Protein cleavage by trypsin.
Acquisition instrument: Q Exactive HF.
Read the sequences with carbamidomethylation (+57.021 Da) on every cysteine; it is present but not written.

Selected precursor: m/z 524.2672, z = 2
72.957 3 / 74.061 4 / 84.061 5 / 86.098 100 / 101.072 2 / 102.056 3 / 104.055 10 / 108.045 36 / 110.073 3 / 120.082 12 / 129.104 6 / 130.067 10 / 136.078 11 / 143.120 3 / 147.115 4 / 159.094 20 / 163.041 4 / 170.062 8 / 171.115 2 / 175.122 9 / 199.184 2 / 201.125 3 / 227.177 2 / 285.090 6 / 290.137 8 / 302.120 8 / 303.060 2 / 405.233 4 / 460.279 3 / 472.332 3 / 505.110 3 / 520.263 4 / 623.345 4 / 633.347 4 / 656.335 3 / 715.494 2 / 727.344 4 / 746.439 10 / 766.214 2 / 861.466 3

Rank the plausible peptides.
WDLLDVMR
Estimated confidence: 0.99

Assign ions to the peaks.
{"y1+": 175.122, "y3+": 405.233, "y4+": 520.263, "y5+": 633.347, "y6+": 746.439, "y7+": 861.466, "b2+": 302.120, "internal-LL-CO": 199.184, "internal-LL": 227.177, "Imm-L/I": 86.098, "Imm-M": 104.055, "Imm-W": 159.094}

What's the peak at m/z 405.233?
m/z 405.233, ion y3+, the last 3 residues (VMR), charge 1+.

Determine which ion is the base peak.
The ion observed at m/z 86.098 is Imm-L/I. It represents the immonium ion of leucine or isoleucine.